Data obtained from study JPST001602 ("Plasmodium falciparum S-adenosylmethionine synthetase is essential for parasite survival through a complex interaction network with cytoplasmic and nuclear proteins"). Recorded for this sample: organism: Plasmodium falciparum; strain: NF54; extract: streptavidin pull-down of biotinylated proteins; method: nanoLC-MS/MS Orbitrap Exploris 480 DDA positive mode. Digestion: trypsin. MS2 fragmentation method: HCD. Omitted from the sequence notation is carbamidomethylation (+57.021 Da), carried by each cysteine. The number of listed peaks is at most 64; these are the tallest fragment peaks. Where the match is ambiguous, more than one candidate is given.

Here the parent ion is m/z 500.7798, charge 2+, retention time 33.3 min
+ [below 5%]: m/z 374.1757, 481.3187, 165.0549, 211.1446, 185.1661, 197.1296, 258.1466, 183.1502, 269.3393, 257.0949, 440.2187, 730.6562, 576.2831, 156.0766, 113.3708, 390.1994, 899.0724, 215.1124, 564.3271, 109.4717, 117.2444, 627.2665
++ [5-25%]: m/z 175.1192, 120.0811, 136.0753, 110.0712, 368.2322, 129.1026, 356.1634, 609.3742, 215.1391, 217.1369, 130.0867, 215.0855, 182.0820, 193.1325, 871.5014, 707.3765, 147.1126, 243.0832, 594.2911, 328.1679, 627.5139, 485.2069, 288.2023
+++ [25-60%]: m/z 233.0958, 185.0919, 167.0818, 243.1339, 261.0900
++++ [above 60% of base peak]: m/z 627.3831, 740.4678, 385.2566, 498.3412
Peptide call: EMIELPLR (high)
PTMs: none
Molecular formula: C44H77N11O13S
Calculated mass: 999.5423 Da
Intensity explained: 66%
Bond coverage: 7 of 7
Observed mass: 999.545 Da
Order not shown by the fragments: none
Peak labels:
175.12 → y1
183.15 → int LP-CO
211.14 → int LP
215.14 → int IE-CO
233.10 → a2
243.08 → b2-H2O
243.13 → int IE
261.09 → b2
288.20 → y2
356.16 → b3-H2O
368.23 → y3-NH3
374.18 → b3
385.26 → y3
481.32 → y4-NH3
485.21 → b4-H2O
498.34 → y4
609.37 → y5-H2O
627.38 → y5
740.47 → y6
871.50 → y7